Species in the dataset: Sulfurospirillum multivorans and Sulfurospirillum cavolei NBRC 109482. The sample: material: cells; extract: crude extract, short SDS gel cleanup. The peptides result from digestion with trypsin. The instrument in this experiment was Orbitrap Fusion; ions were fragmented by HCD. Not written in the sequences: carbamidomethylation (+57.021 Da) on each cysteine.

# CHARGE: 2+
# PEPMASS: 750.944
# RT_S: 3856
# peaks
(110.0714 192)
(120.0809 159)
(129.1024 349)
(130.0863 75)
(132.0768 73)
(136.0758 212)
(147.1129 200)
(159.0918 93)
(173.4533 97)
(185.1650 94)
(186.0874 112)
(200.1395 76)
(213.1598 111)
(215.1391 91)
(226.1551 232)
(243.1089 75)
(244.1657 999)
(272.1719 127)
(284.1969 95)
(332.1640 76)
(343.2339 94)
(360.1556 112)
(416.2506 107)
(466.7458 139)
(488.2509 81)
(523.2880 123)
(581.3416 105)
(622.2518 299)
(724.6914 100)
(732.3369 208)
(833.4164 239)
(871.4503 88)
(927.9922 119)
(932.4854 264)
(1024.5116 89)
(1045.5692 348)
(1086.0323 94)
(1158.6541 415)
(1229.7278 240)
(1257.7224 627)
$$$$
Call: RALTFEDVLLVPK [very strong]
Modified residues: none; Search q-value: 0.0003; Measured neutral mass: 1499.873 Da; Order not shown by the fragments: R1-D7
Fragment ions: {"120.0809": "Imm-F", "129.1024": "y1-H2O", "130.0863": "y1-NH3", "147.1129": "y1", "185.1650": "int VL-CO", "213.1598": "int VL", "215.1391": "int LT", "226.1551": "y2-H2O", "244.1657": "y2", "343.2339": "y3", "466.7458": "b8++", "523.2880": "b9++", "833.4164": "b7", "932.4854": "b8", "1045.5692": "b9", "1158.6541": "b10", "1229.7278": "a11", "1257.7224": "b11"}